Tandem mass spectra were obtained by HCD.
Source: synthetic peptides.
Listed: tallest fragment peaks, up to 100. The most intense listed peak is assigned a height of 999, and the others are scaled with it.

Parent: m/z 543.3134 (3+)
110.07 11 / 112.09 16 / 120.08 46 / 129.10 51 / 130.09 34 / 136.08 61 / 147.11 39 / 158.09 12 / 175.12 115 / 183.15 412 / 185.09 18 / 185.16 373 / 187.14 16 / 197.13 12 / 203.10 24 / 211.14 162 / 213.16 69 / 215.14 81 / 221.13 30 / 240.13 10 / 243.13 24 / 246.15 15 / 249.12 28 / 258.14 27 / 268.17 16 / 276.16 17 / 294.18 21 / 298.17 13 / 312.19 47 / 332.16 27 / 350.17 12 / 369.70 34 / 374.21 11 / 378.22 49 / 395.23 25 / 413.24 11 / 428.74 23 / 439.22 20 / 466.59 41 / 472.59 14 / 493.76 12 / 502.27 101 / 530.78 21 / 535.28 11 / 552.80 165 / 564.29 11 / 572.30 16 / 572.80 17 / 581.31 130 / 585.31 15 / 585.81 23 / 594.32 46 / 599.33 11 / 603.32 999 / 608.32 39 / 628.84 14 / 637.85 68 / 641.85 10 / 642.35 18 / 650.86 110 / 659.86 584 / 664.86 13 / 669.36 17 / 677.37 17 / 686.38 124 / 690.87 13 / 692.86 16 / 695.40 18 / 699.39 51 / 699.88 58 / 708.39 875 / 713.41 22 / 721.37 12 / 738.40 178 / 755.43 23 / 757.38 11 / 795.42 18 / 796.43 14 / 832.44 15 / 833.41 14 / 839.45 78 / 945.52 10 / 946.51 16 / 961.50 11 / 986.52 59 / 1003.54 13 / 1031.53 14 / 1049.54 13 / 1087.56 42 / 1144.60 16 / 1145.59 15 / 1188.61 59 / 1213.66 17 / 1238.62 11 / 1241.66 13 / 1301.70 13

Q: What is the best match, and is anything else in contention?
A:
- VIPLTTFTPRQQAR 99%

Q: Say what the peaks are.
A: 112.09 (immonium R-NH3), 120.08 (immonium F), 158.09 (y(1)-NH3), 175.12 (y(1)), 183.15 (int(IP-CO)), 185.09 (int(TT-H2O)), 185.16 (a(2)), 187.14 (int(LT-CO)), 197.13 (int(LT-H2O)), 203.10 (int(TT)), 211.14 (int(IP)), 213.16 (b(2)), 215.14 (int(LT)), 221.13 (int(TF-CO)), 246.15 (y(2)), 249.12 (int(TF)), 294.18 (int(PLT-H2O)), 312.19 (int(PLT)), 332.16 (int(TTF-H2O)), 350.17 (int(TTF)), 369.70 (y(6)-NH3²⁺), 374.21 (y(3)), 378.22 (y(6)²⁺), 413.24 (int(PLTT)), 428.74 (y(7)²⁺), 493.76 (y(8)-NH3²⁺), 502.27 (y(4)), 552.80 (y(9)²⁺), 594.32 (y(10)-H2O²⁺), 603.32 (y(10)²⁺), 650.86 (y(11)-H2O²⁺), 659.86 (y(11)²⁺), 699.39 (y(12)-H2O²⁺), 699.88 (y(12)-NH3²⁺), 708.39 (y(12)²⁺), 738.40 (y(6)-NH3), 755.43 (y(6)), 839.45 (y(7)-NH3), 986.52 (y(8)-NH3), 1003.54 (y(8)), 1087.56 (y(9)-NH3), 1188.61 (y(10)-NH3), 1301.70 (y(11)-NH3)

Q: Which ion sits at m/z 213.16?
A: The peak at m/z 213.16 is the ion b(2), which here means the first 2 residues (VI), charge 1+.

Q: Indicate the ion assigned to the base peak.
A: The peak at m/z 603.32 is the ion y(10)²⁺, which here means the last 10 residues (TTFTPRQQAR), charge 2+.